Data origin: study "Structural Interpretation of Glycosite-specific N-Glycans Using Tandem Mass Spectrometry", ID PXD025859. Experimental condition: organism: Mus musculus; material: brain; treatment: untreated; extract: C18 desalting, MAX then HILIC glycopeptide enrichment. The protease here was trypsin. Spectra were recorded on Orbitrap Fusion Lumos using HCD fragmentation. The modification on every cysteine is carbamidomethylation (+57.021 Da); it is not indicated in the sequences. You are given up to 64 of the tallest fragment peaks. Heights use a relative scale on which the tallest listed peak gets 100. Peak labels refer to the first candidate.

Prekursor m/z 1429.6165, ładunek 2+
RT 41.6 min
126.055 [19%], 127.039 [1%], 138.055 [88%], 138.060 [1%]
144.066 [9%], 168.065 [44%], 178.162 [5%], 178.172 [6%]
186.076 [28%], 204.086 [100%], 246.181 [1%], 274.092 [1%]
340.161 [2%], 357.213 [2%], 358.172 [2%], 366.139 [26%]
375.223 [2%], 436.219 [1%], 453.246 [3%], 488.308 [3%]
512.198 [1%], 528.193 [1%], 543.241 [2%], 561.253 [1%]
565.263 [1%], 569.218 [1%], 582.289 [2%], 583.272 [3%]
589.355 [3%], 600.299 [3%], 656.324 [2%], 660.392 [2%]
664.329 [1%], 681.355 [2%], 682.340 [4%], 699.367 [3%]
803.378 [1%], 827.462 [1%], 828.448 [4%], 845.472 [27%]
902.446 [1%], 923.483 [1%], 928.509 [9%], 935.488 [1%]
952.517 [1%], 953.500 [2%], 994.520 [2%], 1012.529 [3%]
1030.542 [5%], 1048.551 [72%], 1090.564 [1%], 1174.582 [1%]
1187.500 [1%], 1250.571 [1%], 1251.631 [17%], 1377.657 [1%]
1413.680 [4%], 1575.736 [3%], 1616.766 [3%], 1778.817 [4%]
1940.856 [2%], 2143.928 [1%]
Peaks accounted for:
| m/z | ion |
|---|---|
| 246.181 | y2 +VK |
| 375.223 | y3 +E |
| 488.308 | y4 +I |
| 589.355 | y5 +T |
| 660.392 | y6 +A |
| 358.172 | b4 |
| 600.299 | b6 +IE |
| 699.367 | b7 +V |
| 357.213 | y3-H2O |
| 340.161 | b4-H2O |
| 453.246 | b5-H2O |
| 582.289 | b6-H2O |
| 583.272 | b6-NH3 |
| 681.355 | b7-H2O |
| 682.340 | b7-NH3 |
| 138.055 | HexNAc fragment oxonium |
| 144.066 | HexNAc fragment oxonium |
| 168.065 | HexNAc-2H2O oxonium |
| 186.076 | HexNAc-H2O oxonium |
| 204.086 | HexNAc oxonium |
| 366.139 | HexHexNAc oxonium |
| 512.198 | HexHexNAcFuc oxonium |
| 528.193 | Hex2HexNAc oxonium |
| 845.472 | Y0 |
| 1048.551 | Y1 |
| 1251.631 | Y2 |
| 1413.680 | Y3 |
| 1575.736 | Y4 |
Best match: AN(HexNAc6Hex4Fuc1)ATIEVK
Conf.: 90%
Other possibilities: n/a
Molecular formula: C114H192N16O67
Calculated mass: 2857.2109 Da
Mass error: +2.6 ppm
Explained intensity: 83%
Bonds covered: 6 of 7
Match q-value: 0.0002
Precursor neutral mass: 2857.218 Da
Residues the ladder does not order: A1-N2